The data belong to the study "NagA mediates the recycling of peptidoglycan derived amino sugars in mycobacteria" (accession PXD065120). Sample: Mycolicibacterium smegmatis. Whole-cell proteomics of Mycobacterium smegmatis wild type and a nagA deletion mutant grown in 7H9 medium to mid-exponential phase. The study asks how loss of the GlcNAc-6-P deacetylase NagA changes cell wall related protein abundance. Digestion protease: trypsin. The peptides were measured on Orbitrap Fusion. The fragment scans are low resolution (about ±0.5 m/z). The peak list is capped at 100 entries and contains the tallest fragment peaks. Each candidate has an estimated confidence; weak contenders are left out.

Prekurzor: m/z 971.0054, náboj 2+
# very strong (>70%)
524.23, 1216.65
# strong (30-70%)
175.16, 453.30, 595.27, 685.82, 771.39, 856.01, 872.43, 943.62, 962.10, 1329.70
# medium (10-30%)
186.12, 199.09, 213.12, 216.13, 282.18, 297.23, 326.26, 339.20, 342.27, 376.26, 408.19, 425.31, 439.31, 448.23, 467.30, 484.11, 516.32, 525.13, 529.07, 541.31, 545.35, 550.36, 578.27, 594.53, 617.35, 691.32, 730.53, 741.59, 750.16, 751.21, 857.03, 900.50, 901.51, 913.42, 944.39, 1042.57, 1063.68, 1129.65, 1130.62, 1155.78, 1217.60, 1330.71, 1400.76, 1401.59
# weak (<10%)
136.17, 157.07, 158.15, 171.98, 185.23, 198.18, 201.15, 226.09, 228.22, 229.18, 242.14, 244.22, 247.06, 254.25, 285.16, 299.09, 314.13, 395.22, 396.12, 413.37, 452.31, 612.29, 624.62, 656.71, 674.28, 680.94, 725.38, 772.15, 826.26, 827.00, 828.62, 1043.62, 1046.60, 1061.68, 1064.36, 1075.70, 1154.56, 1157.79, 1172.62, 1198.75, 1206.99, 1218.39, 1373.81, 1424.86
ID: QGLGNAAISSVATPEQLER (prob. 99%)
Molecular formula: C81H137N25O30
Precursor mass error: -0.0 ppm
Intensity explained: 51%
Organism: Mycolicibacterium smegmatis
Order not shown by the fragments: Q1-G2, G4-A6, Q16-E18
Labelled peaks:
1216.65: y11+
524.23: b6-NH3+
962.10: precursor-H2O++
872.43: y7+
771.39: y6+
453.30: b5-NH3+
943.62: y8+
595.27: b7-NH3+
175.16: y1+
1329.70: y12+
1217.60: y11+ 13C
1042.57: y9+
1400.76: y13+
525.13: b6-NH3+ 13C
1129.65: y10+
545.35: y4+
1330.71: y12+ 13C
186.12: b2+
1401.59: y13+ 13C
282.18: b3-NH3+
1130.62: y10+ 13C
339.20: b4-NH3+
541.31: b6+
452.31: b5-H2O+
725.38: b8+
299.09: b3+
612.29: b7+
674.28: y5+
1198.75: y11-H2O+
157.07: y1-H2O+
1043.62: y9+ 13C